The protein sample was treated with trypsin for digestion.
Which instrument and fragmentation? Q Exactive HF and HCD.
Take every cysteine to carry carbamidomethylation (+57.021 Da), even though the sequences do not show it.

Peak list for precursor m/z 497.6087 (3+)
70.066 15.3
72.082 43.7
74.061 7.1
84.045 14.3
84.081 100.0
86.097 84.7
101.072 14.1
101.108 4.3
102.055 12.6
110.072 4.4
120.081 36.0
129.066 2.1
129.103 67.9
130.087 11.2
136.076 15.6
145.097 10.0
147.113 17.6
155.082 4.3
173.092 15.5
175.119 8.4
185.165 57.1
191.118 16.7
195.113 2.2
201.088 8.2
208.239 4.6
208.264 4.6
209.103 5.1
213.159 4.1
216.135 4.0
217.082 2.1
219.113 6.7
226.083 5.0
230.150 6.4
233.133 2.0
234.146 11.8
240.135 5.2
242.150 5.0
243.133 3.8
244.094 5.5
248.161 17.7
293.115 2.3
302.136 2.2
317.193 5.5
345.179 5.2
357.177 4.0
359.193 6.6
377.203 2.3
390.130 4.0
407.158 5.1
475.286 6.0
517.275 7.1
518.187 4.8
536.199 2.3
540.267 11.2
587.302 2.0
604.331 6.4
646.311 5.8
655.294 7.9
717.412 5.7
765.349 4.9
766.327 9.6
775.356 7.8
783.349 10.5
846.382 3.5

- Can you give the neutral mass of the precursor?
  By the relation M = (m/z − 1.00728) × 3, M is 1489.804 Da.

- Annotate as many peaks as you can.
  147.11	y1
74.06	y1^2+
234.15	y2
475.29	y4
604.33	y5
717.41	y6
230.15	b2
646.31	b6
129.10	y1-H2O
130.09	y1-NH3
216.14	y2-H2O
345.18	y3-NH3
173.09	y3-NH3^2+
587.30	y5-NH3
101.11	a1
302.14	int. TAE
84.05	E-H2O immonium
84.08	K-NH3 immonium
86.10	L/I immonium
101.07	Q immonium
102.06	E immonium

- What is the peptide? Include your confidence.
  KTAESEKLELQSK, 0.99

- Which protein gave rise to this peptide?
  Solute carrier family 43 member 3 (SLC43A1, A0ABI7Z743), residues 345 to 357.

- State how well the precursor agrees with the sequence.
  The error is +3.7 ppm, given a calculated m/z of 497.6069.

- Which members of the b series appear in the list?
  b2 and b6.

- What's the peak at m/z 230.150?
  The ion b2 gives the peak at m/z 230.150; it corresponds to the first 2 residues (KT), charge 1+.